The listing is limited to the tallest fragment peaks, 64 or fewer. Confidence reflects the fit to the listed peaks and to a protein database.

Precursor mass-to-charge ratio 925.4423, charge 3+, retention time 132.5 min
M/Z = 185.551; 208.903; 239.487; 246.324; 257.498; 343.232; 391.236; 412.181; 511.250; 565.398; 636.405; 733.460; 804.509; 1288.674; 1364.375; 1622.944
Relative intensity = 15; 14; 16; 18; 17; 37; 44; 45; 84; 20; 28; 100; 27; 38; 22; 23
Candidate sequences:
- [-17.0265]-QSVNVESILGNSC[+57.0215]DPEEEAPPPVPVK (0.90)
PTMs: cyclisation to pyroglutamate on the N-terminus and carbamidomethylation on C13
Molecular formula: C119H188N30O44S
Calculated mass: 2773.3116 Da
Mass error: -2.4 ppm
Share of listed intensity explained: 69%
Bond coverage: 6 of 25
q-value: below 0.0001
Taxon: Homo sapiens
Order not fixed by the main ion series: Q1-N4, E6-D14, P15-A19, P21-V23, P24-K26
Peak assignments: 343.232 = y3 | 391.236 = internal PPPV | 412.181 = b4 | 511.250 = b5 | 636.405 = y6 | 733.460 = y7 | 1288.674 = y12

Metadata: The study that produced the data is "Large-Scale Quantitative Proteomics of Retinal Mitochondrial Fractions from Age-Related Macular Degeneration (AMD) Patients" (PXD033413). The origin of the sample is Homo sapiens. Label-free quantitative proteomics of organelle (mitochondria)-enriched fractions of retinal pigment epithelium from human donor eyes, comparing donors without AMD (Minnesota Grading System stage 1) with donors with early AMD (stage 2). The aim is to find dysregulation of the RPE mitochondrial proteome during the transition from healthy aging to early AMD. Recorded for this sample: material: retinal pigment epithelium, organelle-enriched fraction; clinical group: no AMD (Minnesota Grading System stage 1). The peptides result from digestion with trypsin. MS instrument: Orbitrap Fusion Lumos.